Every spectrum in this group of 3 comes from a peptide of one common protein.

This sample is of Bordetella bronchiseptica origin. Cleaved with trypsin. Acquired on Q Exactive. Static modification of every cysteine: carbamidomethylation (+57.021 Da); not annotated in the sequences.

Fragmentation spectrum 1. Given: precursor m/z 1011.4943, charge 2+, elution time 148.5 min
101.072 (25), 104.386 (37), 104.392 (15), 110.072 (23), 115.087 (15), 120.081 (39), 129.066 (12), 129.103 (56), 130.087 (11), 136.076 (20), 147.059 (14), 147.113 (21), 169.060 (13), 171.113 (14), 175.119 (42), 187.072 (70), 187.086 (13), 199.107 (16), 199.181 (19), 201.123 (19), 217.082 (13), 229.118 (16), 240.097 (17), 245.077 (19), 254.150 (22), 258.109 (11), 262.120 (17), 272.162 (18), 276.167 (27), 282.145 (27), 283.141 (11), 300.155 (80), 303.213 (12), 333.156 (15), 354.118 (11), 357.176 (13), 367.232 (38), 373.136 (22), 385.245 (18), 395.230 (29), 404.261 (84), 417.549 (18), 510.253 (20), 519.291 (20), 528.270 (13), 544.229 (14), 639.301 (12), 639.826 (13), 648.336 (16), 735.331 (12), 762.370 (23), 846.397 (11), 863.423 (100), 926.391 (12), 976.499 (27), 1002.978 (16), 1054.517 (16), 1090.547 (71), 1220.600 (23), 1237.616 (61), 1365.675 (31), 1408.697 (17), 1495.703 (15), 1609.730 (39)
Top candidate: EGLIDEQFNITNEDTRK
Confidence: 99%
Could also be: nothing close
Fragment ions: Imm-Q at 101.072, Imm-F at 120.081, y1-H2O at 129.103, y1-NH3 at 130.087, y1 at 147.113, b2-H2O at 169.060, GL internal at 171.113, b2 at 187.072, ID-CO internal at 201.123, DT internal at 217.082, ID internal at 229.118, EQ-H2O internal at 240.097, DE internal at 245.077, EQ internal at 258.109, FN internal at 262.120, a3 at 272.162, b3-H2O at 282.145, b3 at 300.155, y2 at 303.213, DEQ internal at 373.136, b4-H2O at 395.230, y3 at 404.261, b5-H2O at 510.253, y4 at 519.291, b5 at 528.270, b6-H2O at 639.301, y5 at 648.336, y6 at 762.370, y7-NH3 at 846.397, y7 at 863.423, y8 at 976.499, parent-NH3^2 at 1002.978, y9 at 1090.547, y10-NH3 at 1220.600, y10 at 1237.616, y11 at 1365.675, y13 at 1609.730

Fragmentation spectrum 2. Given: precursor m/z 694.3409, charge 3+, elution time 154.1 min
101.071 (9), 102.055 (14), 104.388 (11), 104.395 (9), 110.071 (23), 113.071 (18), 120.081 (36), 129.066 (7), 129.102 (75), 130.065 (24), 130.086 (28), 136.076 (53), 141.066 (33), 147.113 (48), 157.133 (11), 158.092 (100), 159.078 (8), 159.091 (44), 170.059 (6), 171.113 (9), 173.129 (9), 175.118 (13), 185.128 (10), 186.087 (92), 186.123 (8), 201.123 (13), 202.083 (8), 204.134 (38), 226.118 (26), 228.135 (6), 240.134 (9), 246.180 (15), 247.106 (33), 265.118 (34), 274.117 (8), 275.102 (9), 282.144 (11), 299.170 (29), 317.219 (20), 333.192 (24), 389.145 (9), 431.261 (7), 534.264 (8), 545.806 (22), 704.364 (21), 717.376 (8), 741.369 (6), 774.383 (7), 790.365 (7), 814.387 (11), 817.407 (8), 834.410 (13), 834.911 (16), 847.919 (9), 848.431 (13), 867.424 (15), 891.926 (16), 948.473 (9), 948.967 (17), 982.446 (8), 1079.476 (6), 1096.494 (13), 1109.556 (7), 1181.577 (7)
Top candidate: NAIDWGSRPWGHNSWIGK
Confidence: 99%
Could also be: nothing close
Fragment ions: Imm-H at 110.071, y1-H2O at 129.102, y1-NH3 at 130.086, y1 at 147.113, AI-CO internal at 157.133, a2 at 158.092, Imm-W at 159.091, IG internal at 171.113, AI internal at 185.128, b2 at 186.087, y2-H2O at 186.123, NS internal at 202.083, y2 at 204.134, SW internal at 274.117, b3-NH3 at 282.144, b3 at 299.170, y3 at 317.219, y9-NH3^2 at 534.264, y6 at 704.364, y13^2 at 741.369, y14^2 at 834.410, y14^2 M+1 at 834.911, y15^2 at 891.926, y16^2 at 948.473, y16^2 M+1 at 948.967, y10 at 1181.577

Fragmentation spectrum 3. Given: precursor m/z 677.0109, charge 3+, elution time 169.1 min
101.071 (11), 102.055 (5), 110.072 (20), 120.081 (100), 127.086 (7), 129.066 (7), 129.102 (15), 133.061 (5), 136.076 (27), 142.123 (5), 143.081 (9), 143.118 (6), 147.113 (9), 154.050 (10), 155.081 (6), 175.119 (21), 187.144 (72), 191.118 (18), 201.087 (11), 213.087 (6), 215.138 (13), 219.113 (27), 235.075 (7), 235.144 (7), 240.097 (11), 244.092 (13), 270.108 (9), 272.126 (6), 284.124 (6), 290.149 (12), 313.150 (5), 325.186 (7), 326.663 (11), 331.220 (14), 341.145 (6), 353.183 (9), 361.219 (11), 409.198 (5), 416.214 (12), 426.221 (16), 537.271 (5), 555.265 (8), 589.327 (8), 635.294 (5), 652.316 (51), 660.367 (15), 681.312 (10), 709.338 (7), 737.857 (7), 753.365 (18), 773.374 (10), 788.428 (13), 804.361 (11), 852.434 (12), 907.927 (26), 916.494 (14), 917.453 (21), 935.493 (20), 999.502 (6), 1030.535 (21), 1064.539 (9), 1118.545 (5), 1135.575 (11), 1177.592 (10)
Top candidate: [Gln->pyro-Glu]-QQIADAHGILFVTPEHNR
Confidence: 99%
Could also be: nothing close
Fragment ions: Imm-Q at 101.071, Imm-E at 102.055, Imm-H at 110.072, Imm-F at 120.081, y1 at 175.119, b2 at 240.097, a3 at 325.186, y5^2 at 326.663, b3 at 353.183, y3-NH3 at 409.198, y3 at 426.221, y4 at 555.265, y5-NH3 at 635.294, y5 at 652.316, y6 at 753.365, b8 at 804.361, y7 at 852.434, b9 at 917.453, y8 at 999.502, b10 at 1030.535, b11 at 1177.592

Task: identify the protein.
Flavin reductase (L490_1491, A0ABR4R9L7).

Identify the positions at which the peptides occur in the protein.
QQIADAHGILFVTPEHNR (64-81), NAIDWGSRPWGHNSWIGK (89-106), EGLIDEQFNITNEDTRK (150-166).

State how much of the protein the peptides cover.
29% coverage, from 53 of 184 residues.